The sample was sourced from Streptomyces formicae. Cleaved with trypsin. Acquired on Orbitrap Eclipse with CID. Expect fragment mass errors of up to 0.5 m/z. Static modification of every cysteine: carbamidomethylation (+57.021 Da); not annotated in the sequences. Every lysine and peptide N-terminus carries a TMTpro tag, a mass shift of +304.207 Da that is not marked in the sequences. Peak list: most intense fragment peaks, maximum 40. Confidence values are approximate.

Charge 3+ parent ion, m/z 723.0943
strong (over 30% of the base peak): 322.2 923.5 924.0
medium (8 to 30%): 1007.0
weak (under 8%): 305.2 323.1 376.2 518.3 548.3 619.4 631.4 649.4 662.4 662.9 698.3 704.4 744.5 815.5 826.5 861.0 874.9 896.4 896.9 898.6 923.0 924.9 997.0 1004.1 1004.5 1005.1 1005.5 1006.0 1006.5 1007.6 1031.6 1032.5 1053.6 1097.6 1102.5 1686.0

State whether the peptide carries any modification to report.
No, none.

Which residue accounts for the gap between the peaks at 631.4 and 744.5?
The distance between the peaks is 113.1, which fits the residue mass of leucine or isoleucine (L/I), 113.1.

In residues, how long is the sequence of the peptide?
18 residues long.

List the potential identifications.
1. AAALLAPNAPGRPLLDFR [confident]

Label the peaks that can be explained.
322.2 (y2) | 376.2 (b1) | 518.3 (b3) | 619.4 (y11-H2O^2+) | 631.4 (b4) | 704.4 (b12^2+) | 744.5 (b5) | 815.5 (b6) | 898.6 (y7-H2O) | 923.5 (b16^2+) | 997.0 (b17^2+) | 1097.6 (b9)

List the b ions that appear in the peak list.
b1, b3, b4, b5, b6, b9, b12, b16 and b17.

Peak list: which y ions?
y2.

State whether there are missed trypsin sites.
Zero.